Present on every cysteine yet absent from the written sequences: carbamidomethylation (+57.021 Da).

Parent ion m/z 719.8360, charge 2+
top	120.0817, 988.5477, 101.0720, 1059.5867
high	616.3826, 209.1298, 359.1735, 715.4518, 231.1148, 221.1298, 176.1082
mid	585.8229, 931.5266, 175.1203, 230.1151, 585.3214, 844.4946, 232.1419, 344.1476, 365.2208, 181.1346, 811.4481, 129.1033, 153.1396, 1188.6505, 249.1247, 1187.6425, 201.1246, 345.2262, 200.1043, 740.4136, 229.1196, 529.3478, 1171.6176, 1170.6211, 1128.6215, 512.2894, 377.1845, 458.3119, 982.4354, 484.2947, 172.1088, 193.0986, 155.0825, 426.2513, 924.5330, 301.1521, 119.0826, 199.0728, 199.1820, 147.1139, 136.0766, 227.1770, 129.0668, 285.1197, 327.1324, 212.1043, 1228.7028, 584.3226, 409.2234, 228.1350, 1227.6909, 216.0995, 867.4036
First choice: LDDIDFSDLEEK [high]
Chemical formula: C62H95N13O26
Bond coverage: 4 of 11
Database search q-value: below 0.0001
Protein match: Eukaryotic translation initiation factor 3 subunit B (PRT1, Q5AGV4)
Protein's organism: Candida albicans
Measured neutral mass: 1437.657 Da
Peaks accounted for:
ion	m/z
y1	147.1139
y8	982.4354
b2	229.1196
b3	344.1476
y1-H2O	129.1033
a2	201.1246
imm F	120.0817

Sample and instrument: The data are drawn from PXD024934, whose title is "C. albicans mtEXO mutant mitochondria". Source species: Candida albicans. Recorded for this sample: material: isolated mitochondria; extract: FASP trypsin digest. For digestion, trypsin was used. Instrument used: LTQ Orbitrap Elite. Fragmentation used: HCD.